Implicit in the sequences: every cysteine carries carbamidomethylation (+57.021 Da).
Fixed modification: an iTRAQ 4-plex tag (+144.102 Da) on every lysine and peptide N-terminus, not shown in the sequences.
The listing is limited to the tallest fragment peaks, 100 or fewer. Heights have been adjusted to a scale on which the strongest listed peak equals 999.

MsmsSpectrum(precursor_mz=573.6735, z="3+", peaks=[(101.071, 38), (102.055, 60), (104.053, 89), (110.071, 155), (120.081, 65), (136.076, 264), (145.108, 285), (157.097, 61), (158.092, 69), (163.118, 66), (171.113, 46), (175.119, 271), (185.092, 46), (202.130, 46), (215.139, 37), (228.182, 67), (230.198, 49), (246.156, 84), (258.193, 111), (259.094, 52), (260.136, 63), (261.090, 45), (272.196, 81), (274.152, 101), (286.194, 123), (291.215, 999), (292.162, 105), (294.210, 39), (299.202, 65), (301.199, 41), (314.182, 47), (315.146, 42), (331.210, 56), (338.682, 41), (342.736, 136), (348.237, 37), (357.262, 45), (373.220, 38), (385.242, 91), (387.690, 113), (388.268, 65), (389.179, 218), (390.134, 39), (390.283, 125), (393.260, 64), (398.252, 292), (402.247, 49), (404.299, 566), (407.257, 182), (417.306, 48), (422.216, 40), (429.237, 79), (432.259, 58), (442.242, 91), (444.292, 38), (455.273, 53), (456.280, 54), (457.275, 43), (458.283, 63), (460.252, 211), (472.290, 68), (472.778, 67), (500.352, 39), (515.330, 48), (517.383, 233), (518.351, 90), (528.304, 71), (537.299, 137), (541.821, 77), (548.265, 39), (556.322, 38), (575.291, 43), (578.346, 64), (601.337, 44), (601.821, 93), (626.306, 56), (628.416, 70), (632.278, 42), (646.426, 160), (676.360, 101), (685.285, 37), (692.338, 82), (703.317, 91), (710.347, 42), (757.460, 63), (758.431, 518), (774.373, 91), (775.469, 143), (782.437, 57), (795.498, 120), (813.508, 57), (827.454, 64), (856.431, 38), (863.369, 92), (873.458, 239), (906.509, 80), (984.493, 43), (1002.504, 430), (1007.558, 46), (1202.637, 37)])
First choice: KTPPTMEEILK, confident
PTMs: only the fixed ones; Theoretical neutral mass: 1718.0014 Da; Mass error: -1.6 ppm; Bonds covered: 9 of 10; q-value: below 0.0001; Species: Mus musculus; Precursor neutral mass: 1717.999 Da
Matched peaks: 291.215 (y1), 404.299 (y2), 517.383 (y3), 646.426 (y4), 775.469 (y5), 906.509 (y6), 1007.558 (y7), 601.337 (y9^2), 417.306 (b1), 518.351 (b2), 813.508 (b5), 407.257 (b5^2), 472.778 (b6^2), 537.299 (b7^2), 1202.637 (b8), 601.821 (b8^2), 628.416 (y4-H2O), 757.460 (y5-H2O), 299.202 (b3-H2O^2), 795.498 (b5-H2O), 398.252 (b5-H2O^2), 259.094 (internal EE), 261.090 (internal ME), 390.134 (internal MEE), 685.285 (internal PPTMEE), 102.055 (immonium E), 104.053 (immonium M), 145.108 (cleaved tag)

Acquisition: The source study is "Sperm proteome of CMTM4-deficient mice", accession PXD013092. The sample was sourced from Mus musculus. Sample details: material: sperm; itraq mix: Cmtm4 knockout and wild type. The digest was prepared with trypsin. The instrument used was Q Exactive.